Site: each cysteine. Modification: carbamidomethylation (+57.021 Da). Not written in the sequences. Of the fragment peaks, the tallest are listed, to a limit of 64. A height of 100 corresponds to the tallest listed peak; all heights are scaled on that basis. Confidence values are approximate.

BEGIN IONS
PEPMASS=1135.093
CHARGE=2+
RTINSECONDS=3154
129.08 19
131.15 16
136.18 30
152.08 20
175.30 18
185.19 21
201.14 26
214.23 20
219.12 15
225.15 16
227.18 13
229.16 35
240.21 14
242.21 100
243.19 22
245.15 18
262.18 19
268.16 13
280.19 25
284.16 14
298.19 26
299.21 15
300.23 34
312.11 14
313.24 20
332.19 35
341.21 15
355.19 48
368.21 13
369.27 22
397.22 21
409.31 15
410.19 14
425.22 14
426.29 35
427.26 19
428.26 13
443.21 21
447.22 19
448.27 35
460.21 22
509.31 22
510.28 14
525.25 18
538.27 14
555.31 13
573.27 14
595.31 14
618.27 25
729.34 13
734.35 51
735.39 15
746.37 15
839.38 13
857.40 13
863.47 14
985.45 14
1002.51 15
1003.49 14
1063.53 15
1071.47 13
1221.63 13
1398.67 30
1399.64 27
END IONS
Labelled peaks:
| m/z | ion |
|---|---|
| 129.08 | y1-H2O |
| 214.23 | a2 |
| 225.15 | b2-NH3 |
| 242.21 | b2 |
| 245.15 | y2-NH3 |
| 262.18 | y2 |
| 355.19 | b3 |
| 409.31 | b4-NH3 |
| 426.29 | b4 |
| 448.27 | y4 |
| 555.31 | b5-H2O |
| 573.27 | b5 |
| 618.27 | y6 |
| 729.34 | a7 or y7-NH3 |
| 746.37 | y7 |
| 857.40 | y8-NH3 |
| 985.45 | y9-NH3 |
| 1002.51 | y9 |
| 1398.67 | y13 |
| 1399.64 | y13 isotope |
Ranked matches:
1) LQLAM[Oxidation]PSLPEAVQQQGISVDK at M+1, probability 0.50
2) LQLAM[Oxidation]PSLPEAVQ[Deamidated]QQGISVDK, probability 0.20
3) LQLAM[Oxidation]PSLPEAVQQ[Deamidated]QGISVDK, probability 0.10
4) another sequence or form, probability 0.20
Protein: Multidrug resistance protein MdtF (mdtF, Q8X3J5); Protein positions: 111-131; Measured neutral mass: 2268.171 Da (M+1 peak)

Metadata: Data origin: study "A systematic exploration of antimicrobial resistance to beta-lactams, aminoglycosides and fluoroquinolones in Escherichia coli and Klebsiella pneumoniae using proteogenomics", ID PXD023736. Species: Escherichia coli. Experimental condition: material: cell pellet; medium: Mueller-Hinton II broth; time: overnight culture. Proteins were cut into peptides with trypsin. Setup: Orbitrap Fusion Lumos, HCD. Fragment tolerance: 0.5 m/z.